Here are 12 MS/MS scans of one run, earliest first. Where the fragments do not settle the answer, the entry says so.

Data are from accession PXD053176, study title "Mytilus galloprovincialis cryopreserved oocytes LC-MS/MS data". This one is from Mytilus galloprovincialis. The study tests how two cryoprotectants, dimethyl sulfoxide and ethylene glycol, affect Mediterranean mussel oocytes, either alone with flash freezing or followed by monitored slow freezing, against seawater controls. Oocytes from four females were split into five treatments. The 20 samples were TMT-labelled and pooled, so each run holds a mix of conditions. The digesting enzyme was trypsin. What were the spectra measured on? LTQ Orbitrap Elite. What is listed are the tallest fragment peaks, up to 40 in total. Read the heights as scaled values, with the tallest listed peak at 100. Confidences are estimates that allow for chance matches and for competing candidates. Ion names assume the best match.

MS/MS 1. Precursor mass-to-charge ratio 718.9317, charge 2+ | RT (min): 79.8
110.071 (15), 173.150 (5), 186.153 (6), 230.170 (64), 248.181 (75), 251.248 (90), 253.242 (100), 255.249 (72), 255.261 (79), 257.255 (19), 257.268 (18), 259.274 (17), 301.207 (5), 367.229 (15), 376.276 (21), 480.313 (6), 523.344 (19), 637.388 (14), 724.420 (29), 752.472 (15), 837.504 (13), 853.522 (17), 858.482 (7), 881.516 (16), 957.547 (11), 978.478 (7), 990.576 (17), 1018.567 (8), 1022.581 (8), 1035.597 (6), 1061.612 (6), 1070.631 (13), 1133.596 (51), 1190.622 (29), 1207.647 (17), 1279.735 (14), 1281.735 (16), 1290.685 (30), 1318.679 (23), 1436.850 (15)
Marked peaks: 110.071 = H immonium, 230.170 = whole tag, 367.229 = b1, 480.313 = b2, 858.482 = y10, 957.547 = y11, 1070.631 = y12, 1436.850 = p
Sequence: (tmt)-HLVAGGIAGAVSR
P(correct): 0.65

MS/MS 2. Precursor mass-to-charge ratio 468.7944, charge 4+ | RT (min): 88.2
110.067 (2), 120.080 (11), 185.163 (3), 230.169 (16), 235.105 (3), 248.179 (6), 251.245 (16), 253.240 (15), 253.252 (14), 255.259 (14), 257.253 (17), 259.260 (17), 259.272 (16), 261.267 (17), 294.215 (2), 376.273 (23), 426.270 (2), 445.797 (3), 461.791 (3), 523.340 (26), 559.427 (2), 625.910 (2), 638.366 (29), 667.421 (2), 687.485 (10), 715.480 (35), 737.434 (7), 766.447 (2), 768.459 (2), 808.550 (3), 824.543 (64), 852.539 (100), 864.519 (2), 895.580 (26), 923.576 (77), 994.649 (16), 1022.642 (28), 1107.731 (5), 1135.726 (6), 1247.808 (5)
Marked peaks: 120.080 = F immonium, 230.169 = whole tag, 294.215 = b1++, 376.273 = y1, 523.340 = y2, 559.427 = a1, 638.366 = y3, 687.485 = a2, 715.480 = b2, 737.434 = y4, 824.543 = a3, 852.539 = b3, 895.580 = a4, 923.576 = b4, 994.649 = a5, 1022.642 = b5, 1107.731 = a6, 1135.726 = b6
Sequence: (tmt)-K(tmt)QHAVLVN(deam)FK(tmt)
P(correct): 0.99
Formula: C79[13C]12H149N18[15N]3O20; Precursor error: -6.2 ppm

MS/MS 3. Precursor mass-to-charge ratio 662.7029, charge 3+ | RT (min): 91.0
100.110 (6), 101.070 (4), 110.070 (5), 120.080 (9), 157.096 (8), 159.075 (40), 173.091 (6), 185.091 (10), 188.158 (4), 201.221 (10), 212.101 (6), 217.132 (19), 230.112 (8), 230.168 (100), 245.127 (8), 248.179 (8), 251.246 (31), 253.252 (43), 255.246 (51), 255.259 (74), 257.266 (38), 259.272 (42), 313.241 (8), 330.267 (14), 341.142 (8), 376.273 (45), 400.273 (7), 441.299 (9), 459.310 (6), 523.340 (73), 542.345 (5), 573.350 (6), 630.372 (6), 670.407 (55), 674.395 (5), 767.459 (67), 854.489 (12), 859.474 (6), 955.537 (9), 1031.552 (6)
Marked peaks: 120.080 = F immonium, 159.075 = b2, 212.101 = b3-H2O, 230.112 = b3, 230.168 = whole tag, 376.273 = y1, 523.340 = y2, 573.350 = NTK(tmt) internal, 630.372 = GNTK(tmt) internal, 670.407 = y3, 674.395 = NTK(tmt)T internal, 767.459 = y4, 854.489 = y5, 859.474 = b7, 955.537 = y6, 1031.552 = b9
Sequence: TGAGNTK(tmt)TATSPFFK(tmt)
P(correct): 0.99
Formula: C84[13C]8H146N20[15N]2O26; Precursor error: -6.0 ppm; Taxon: Mytilus galloprovincialis

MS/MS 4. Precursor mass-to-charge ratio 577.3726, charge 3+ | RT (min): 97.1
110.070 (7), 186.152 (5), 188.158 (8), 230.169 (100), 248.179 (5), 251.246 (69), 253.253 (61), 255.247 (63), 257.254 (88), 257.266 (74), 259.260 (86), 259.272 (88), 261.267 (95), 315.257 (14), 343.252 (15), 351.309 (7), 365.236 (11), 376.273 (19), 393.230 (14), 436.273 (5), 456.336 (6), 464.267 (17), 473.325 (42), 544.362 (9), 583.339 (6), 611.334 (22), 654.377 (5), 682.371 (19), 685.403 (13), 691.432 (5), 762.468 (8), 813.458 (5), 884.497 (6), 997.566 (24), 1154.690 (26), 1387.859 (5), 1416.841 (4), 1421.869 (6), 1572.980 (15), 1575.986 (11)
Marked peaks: 230.169 = whole tag, 315.257 = a1, 343.252 = b1, 376.273 = y1, 456.336 = b2, 685.403 = b4, 813.458 = b5, 884.497 = b6, 1387.859 = y8
Sequence: (tmt)-IINDQALK(tmt)K(tmt)
P(correct): 0.90
Formula: C70[13C]12H143N16[15N]3O20; Precursor error: -6.4 ppm; Specificity: one end was not made by the enzyme

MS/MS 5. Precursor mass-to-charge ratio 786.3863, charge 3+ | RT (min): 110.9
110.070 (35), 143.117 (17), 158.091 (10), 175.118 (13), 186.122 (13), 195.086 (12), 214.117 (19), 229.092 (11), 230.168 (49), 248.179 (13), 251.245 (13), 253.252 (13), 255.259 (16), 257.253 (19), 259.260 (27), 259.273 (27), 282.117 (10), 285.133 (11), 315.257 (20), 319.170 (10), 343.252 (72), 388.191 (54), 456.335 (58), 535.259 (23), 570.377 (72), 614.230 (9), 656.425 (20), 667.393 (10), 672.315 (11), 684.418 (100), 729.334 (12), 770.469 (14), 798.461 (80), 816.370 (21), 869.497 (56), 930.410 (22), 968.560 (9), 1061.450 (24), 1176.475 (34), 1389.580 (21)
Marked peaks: 110.070 = H immonium, 158.091 = y1-NH3, 175.118 = y1, 186.122 = VN-CO internal, 195.086 = GH internal, 214.117 = VN internal, 229.092 = NN internal, 230.168 = whole tag, 282.117 = SGH internal, 285.133 = HF internal, 315.257 = a1, 319.170 = y3, 343.252 = b1, 388.191 = y4, 456.335 = b2, 535.259 = y5, 570.377 = b3, 656.425 = a4, 667.393 = b4-NH3, 672.315 = y6, 684.418 = b4, 729.334 = y7, 770.469 = a5, 798.461 = b5, 816.370 = y8, 869.497 = b6, 930.410 = y9, 968.560 = b7, 1061.450 = y10, 1176.475 = y11, 1389.580 = y13
Sequence: (tmt)-IINNNAVNVDMNSGHFS(-h2o)GSR
P(correct): 0.80
Other possibilities: (tmt)-IINNNAVNVDMNSGHFSGS(-h2o)R (0.05)
Localization is not certain.
Taxon: Mytilus galloprovincialis

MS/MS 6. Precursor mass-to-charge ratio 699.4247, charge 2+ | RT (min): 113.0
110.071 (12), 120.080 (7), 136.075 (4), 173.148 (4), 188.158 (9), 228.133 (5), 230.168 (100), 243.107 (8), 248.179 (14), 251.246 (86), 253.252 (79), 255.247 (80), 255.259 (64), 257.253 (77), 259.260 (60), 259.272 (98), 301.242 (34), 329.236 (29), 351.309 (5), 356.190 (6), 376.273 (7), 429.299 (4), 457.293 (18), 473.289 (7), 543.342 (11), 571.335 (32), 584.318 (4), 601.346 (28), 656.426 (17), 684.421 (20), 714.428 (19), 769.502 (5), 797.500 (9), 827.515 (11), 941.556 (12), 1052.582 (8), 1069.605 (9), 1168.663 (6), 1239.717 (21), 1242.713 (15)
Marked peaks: 230.168 = whole tag, 301.242 = a1, 329.236 = b1, 356.190 = QNL internal, 376.273 = y1, 429.299 = a2, 457.293 = b2, 473.289 = y2, 543.342 = a3, 571.335 = b3, 584.318 = y3-NH3, 601.346 = y3, 656.426 = a4, 684.421 = b4, 714.428 = y4, 769.502 = a5, 797.500 = b5, 827.515 = y5, 941.556 = y6, 1052.582 = y7-NH3, 1069.605 = y7
Sequence: (tmt)-VQNLIQN(-nh3)K(tmt)
P(correct): 0.60
Other possibilities: (tmt)-VQNLIQ(-nh3)NK(tmt) (0.15)
Localization is not certain.

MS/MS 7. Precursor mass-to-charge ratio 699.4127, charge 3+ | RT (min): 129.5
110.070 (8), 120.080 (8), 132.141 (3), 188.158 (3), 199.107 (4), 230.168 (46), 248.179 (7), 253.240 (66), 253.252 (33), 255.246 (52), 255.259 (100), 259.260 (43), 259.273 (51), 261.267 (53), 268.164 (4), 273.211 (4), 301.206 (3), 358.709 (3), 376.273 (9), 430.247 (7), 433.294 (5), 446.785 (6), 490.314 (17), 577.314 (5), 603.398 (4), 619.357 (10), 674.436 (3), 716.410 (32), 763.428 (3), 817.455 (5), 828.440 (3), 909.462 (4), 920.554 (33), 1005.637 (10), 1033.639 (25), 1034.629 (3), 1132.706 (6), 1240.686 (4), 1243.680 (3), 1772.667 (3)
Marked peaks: 120.080 = F immonium, 230.168 = whole tag, 358.709 = y5++, 376.273 = y1, 433.294 = y2, 490.314 = y3, 619.357 = y4, 716.410 = y5, 817.455 = y6, 920.554 = b4, 1005.637 = a5, 1033.639 = b5, 1132.706 = b6
Sequence: (tmt)-GK(tmt)FELVFTPEGGK(tmt)
P(correct): 0.99
Formula: C90[13C]12H161N18[15N]3O25; Precursor error: -5.9 ppm; Specificity: one end was not made by the enzyme

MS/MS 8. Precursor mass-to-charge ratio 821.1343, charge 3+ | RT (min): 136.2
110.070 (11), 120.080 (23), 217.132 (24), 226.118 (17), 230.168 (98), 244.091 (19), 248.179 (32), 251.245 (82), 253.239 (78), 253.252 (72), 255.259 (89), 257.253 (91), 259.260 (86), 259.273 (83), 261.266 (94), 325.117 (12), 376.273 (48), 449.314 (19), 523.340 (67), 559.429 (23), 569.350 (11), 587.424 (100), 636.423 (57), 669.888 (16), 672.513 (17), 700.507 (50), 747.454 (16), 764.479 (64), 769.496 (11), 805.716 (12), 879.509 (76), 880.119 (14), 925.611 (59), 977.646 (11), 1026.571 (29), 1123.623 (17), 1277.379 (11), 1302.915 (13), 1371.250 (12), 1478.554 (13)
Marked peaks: 120.080 = F immonium, 226.118 = PQ internal, 230.168 = whole tag, 244.091 = N(deam)Q internal, 376.273 = y1, 523.340 = y2, 559.429 = a1, 569.350 = b6++, 587.424 = b1, 636.423 = y3, 669.888 = b8++, 672.513 = a2, 700.507 = b2, 747.454 = y4-NH3, 764.479 = y4, 879.509 = y5, 925.611 = b4, 1026.571 = y6, 1123.623 = y7
Sequence: (tmt)-K(tmt)IPQPDSNPFN(deam)QLFK(tmt)
P(correct): 0.99
Formula: C106[13C]12H184N23[15N]3O30; Precursor error: -7.1 ppm; Taxon: Mytilus galloprovincialis

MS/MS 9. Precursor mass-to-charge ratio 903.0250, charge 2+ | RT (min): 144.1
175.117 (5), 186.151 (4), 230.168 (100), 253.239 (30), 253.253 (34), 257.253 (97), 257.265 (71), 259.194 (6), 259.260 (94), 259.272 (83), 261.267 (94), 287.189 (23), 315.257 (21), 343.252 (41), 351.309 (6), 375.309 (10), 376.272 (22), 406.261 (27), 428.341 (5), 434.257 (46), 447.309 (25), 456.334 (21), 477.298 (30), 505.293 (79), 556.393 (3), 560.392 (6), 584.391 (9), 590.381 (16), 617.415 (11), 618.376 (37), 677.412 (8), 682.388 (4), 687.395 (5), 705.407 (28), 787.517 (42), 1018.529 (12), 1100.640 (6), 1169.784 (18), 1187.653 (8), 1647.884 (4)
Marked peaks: 230.168 = whole tag, 259.194 = a1, 287.189 = b1, 376.272 = y1, 406.261 = a2, 434.257 = b2, 447.309 = y2, 477.298 = a3, 505.293 = b3, 560.392 = y3, 590.381 = a4, 617.415 = y4, 618.376 = b4, 677.412 = a5, 687.395 = b5-H2O, 705.407 = b5, 787.517 = y6, 1018.529 = b8, 1100.640 = y9
Sequence: (tmt)-GFAISPTN(deam)GLGIAK(tmt)
P(correct): 0.98
Formula: C77[13C]8H139N17[15N]2O23; Precursor error: -8.1 ppm; Taxon: Mytilus galloprovincialis

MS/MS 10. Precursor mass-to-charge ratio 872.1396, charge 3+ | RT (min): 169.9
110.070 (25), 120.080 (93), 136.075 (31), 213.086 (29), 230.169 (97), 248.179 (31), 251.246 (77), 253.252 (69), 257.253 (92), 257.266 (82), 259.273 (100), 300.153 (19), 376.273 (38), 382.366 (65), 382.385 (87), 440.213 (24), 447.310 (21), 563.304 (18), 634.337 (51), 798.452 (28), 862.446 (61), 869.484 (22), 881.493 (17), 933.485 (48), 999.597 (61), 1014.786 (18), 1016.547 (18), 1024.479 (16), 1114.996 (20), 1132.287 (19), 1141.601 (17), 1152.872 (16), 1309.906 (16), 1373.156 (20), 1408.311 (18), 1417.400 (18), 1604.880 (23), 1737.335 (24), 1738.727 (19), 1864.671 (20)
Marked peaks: 120.080 = F immonium, 136.075 = Y immonium, 230.169 = whole tag, 300.153 = AIN(deam) internal, 376.273 = y1, 440.213 = PDIN internal, 447.310 = y2, 563.304 = b3, 634.337 = b4, 798.452 = b6-CH4SO, 862.446 = b6, 869.484 = b7-CH4SO, 933.485 = b7, 999.597 = y7
Sequence: (tmt)-M(ox)SVAIN(deam)AFTVTAYPDINIAK(tmt)
P(correct): 0.90
Formula: C113[13C]8H194N24[15N]2O35S; Precursor error: -6.1 ppm; Taxon: Mytilus galloprovincialis

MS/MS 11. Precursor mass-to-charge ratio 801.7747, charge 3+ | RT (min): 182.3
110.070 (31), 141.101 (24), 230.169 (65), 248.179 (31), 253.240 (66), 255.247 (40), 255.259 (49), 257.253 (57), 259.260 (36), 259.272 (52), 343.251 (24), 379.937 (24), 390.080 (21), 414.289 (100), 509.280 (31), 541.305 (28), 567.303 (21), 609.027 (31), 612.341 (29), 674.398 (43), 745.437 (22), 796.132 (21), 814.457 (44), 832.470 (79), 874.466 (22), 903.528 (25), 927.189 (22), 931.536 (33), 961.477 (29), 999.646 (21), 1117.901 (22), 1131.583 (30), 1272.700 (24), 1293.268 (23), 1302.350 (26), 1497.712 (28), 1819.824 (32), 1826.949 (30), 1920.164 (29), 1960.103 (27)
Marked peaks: 230.169 = whole tag, 343.251 = b1, 414.289 = b2, 541.305 = y5, 612.341 = y6, 674.398 = b4, 745.437 = b5, 814.457 = b6-H2O, 832.470 = b6, 931.536 = b7, 961.477 = y8, 1131.583 = y10
Sequence: (tmt)-IAPYASVIIN(deam)GIYWAPTAPR
P(correct): 0.90
Formula: C112[13C]4H176N25[15N]O29; Precursor error: -7.4 ppm; Taxon: Mytilus galloprovincialis

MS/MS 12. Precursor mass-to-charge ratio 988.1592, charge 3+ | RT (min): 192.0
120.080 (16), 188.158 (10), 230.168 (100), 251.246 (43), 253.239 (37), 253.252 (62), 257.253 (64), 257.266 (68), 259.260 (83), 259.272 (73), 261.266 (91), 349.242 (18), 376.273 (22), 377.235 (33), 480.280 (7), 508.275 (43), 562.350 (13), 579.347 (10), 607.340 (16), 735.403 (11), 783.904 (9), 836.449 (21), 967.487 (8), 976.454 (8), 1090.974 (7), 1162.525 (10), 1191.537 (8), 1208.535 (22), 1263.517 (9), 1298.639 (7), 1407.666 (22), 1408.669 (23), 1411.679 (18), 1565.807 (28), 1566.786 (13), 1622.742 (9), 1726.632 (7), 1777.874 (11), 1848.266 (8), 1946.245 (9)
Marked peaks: 120.080 = F immonium, 230.168 = whole tag, 349.242 = a1, 376.273 = y1, 377.235 = b1, 480.280 = a2, 508.275 = b2, 562.350 = y2, 579.347 = a3, 607.340 = b3, 735.403 = b4, 836.449 = b5, 967.487 = b6, 1298.639 = y8, 1565.807 = y11, 1777.874 = y13
Sequence: (tmt)-FMVQTMFAPDGPIESQEQLWK(tmt) with a sodium ion in place of a proton (+21.982 Da) (unlocalised)
P(correct): 0.90